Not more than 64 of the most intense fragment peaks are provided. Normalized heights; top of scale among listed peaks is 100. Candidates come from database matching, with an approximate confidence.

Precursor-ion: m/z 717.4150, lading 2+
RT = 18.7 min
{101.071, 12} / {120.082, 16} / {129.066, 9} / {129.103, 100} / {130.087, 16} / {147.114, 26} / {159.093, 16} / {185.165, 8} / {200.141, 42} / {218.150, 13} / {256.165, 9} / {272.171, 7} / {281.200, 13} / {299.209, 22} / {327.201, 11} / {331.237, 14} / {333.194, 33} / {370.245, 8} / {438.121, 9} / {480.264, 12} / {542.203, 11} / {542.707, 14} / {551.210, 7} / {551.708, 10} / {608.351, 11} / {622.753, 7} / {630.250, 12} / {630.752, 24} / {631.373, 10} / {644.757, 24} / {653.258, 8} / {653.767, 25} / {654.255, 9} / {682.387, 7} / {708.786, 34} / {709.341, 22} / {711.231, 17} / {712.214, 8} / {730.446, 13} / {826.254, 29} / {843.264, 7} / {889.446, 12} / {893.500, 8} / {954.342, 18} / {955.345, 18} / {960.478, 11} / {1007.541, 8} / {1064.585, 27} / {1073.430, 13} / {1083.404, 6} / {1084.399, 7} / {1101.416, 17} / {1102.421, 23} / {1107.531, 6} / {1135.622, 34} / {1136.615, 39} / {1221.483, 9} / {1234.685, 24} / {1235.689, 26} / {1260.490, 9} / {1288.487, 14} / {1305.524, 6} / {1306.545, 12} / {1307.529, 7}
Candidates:
#1 AKVAGNYVNSVLAK	99%
Modifications: none
Formula: C64H108N18O19
Intensity explained: 38%
Assignments: 129.103 -> y1-18, 130.087 -> y1-17, 147.114 -> y1, 200.141 -> b2, 218.150 -> y2, 281.200 -> b3-18, 299.209 -> b3, 331.237 -> y3, 370.245 -> b4, 631.373 -> y6, 730.446 -> y7, 893.500 -> y8, 1007.541 -> y9, 1064.585 -> y10, 1135.622 -> y11, 1234.685 -> y12, 1235.689 -> y12 M+1

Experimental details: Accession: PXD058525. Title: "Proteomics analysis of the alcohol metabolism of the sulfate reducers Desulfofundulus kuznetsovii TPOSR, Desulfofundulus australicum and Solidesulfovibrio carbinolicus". Experimental condition: material: cells; genotype: wild type; treatment: electron donor: ethanol; dose: 20 mM; medium: sulfate basal medium with cobalt and vitamin B12; time: mid-exponential phase. Digested with trypsin. The measurements used Orbitrap Exploris 480 as the mass spectrometer and HCD for fragmentation.